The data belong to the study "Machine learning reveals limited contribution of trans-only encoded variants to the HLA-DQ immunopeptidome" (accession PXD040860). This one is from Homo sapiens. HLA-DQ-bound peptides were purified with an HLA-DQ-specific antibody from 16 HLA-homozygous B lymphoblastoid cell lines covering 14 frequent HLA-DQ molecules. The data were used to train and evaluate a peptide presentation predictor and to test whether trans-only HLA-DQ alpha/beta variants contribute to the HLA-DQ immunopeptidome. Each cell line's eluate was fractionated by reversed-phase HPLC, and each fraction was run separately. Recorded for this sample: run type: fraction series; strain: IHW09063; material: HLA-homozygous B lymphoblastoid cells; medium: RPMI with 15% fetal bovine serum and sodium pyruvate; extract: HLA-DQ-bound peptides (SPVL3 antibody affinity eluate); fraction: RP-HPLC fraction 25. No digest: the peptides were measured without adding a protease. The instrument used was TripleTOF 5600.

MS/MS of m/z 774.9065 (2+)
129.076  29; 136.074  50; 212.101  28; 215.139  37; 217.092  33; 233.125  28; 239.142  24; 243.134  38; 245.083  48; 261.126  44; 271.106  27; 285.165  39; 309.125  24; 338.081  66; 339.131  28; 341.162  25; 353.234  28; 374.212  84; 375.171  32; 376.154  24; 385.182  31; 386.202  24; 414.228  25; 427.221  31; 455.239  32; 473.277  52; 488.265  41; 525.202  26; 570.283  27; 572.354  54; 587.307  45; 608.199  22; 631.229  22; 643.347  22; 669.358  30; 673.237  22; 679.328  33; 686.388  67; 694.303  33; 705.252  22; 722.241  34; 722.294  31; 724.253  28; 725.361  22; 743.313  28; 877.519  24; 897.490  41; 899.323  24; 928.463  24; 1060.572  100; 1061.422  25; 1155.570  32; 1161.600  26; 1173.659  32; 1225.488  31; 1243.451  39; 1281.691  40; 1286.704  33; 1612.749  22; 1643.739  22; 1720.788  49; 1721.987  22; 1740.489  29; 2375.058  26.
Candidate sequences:
- PYLVVNPNYLLED, 0.99
Molecular formula: C73H109N15O22
Mass error: +7.3 ppm
Share of listed intensity explained: 32%
Cleavages seen: 9 of 12
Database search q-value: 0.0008
From protein: DNA replication licensing factor MCM6 (MCM6, Q14566)
Protein positions: 809-821
Species: Homo sapiens
Peaks accounted for: 136.07: imm. Y | 233.13: a2 | 245.08: y2-H2O | 261.13: b2 | 374.21: b3 | 375.17: internal-PNY | 473.28: b4 | 572.35: b5 | 669.36: b6-NH3 | 686.39: b6 | 897.49: b8 | 1060.57: b9 | 1173.66: b10 | 1286.70: b11